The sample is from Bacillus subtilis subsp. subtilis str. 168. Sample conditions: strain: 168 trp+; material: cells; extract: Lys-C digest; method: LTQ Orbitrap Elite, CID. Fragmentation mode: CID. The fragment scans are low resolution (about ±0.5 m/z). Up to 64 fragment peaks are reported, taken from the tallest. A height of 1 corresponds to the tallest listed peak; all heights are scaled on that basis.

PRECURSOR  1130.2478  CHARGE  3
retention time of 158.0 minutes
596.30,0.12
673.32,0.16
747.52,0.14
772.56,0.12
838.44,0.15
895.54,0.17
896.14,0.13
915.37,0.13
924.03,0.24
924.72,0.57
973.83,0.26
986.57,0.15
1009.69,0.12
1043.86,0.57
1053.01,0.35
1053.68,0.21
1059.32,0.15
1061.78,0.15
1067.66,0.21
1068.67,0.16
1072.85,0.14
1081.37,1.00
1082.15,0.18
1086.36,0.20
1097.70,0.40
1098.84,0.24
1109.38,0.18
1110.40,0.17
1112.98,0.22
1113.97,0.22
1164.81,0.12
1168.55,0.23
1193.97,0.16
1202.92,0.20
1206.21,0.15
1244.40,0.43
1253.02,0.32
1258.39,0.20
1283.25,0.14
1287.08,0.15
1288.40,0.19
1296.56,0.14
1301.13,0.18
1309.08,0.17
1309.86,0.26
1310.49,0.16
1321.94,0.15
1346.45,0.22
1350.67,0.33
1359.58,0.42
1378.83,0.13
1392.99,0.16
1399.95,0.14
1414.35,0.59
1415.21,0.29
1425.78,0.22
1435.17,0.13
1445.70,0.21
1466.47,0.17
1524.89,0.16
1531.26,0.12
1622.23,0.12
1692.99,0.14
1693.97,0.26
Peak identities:
  895.54 y15(2+)
  924.03 y16(2+) +G
  973.83 y17(2+) +V
  1053.01 y19(2+) +GT
  1081.37 y20(2+) +G
  1253.02 y23(2+) +TEI
  1309.08 y24(2+) +I
  673.32 b6
  986.57 b9 +VIT
  1414.35 b27(2+)
  1622.23 b30(2+) +RQM
  1425.78 b14-H2O
Candidates:
#1 [Carbamyl]-ETNADVVITEIGGTVGDIESLPFLEAIRQMK 30%
#2 none of these 70%
Neutral mass: 3387.722 Da